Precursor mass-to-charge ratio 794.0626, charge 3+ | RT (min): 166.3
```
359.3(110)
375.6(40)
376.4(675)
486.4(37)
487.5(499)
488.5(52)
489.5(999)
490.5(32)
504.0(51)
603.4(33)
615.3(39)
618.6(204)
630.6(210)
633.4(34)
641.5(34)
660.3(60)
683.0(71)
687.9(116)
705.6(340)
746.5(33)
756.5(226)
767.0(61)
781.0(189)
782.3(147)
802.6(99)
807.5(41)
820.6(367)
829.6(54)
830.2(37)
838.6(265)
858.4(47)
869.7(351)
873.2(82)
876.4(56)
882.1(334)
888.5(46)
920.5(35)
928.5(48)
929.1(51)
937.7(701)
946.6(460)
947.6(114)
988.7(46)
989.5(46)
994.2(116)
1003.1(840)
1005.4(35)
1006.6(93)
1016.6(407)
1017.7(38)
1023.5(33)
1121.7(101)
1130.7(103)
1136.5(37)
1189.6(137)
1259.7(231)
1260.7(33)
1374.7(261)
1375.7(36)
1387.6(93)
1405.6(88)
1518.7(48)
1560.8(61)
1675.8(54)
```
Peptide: (+229.16)-EQPGDLFNEDWDSELK(+229.16)
ID confidence: confident
Modifications: a TMT 6/10/11-plex tag on the N-terminus and a TMT 6/10/11-plex tag on K16
Monoisotopic mass: 2379.1636 Da
Precursor error: +1.0 ppm
Bond coverage: 13 of 15
Protein: Coordinator of PRMT5 and differentiation stimulator (COPRS, Q9NQ92)
Location: 106-121
Organism: Homo sapiens
Precursor neutral mass: 2379.166 Da
Order not fixed by the main ion series: P3-G4, D5-L6
Peak assignments:
- b1, 359.3
- y1, 376.4
- b2, 487.5
- b2 isotope, 488.5
- y2, 489.5
- y2 isotope, 490.5
- y6 2+, 504.0
- y3, 618.6
- b9 2+, 630.6
- b4, 641.5
- y9 2+, 683.0
- b10 2+, 687.9
- y4, 705.6
- b5 or y10 2+, 756.5
- b11 2+, 781.0
- y5-H2O, 802.6
- y5, 820.6
- b12-H2O 2+, 829.6
- b12 2+, 838.6
- b6, 869.7
- b13-H2O 2+, 873.2
- b13 2+, 882.1
- b14-H2O 2+, 937.7
- b14 2+, 946.6
- b15-H2O 2+, 994.2
- b15 2+, 1003.1
- y6, 1006.6
- b7, 1016.6
- b7 isotope, 1017.7
- y7, 1121.7
- b8, 1130.7
- b9, 1259.7
- b9 isotope, 1260.7
- b10, 1374.7
- b10 isotope, 1375.7
- b11, 1560.8
- b12, 1675.8

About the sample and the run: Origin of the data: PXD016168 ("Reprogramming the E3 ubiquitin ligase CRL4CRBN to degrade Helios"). Sample species: Homo sapiens. Conditions of this sample: run type: fraction series; strain: Jurkat; material: cells; health: T-cell acute lymphoblastic leukemia cell line; time: 4 hours; tmt channels: vehicle (DMSO) x3, ALV1 1 µM, ALV2 1 µM; fraction: 8. Protease used: trypsin. Fragmentation: CID; instrument: Orbitrap Fusion Lumos. Fragment tolerance: 0.5 m/z.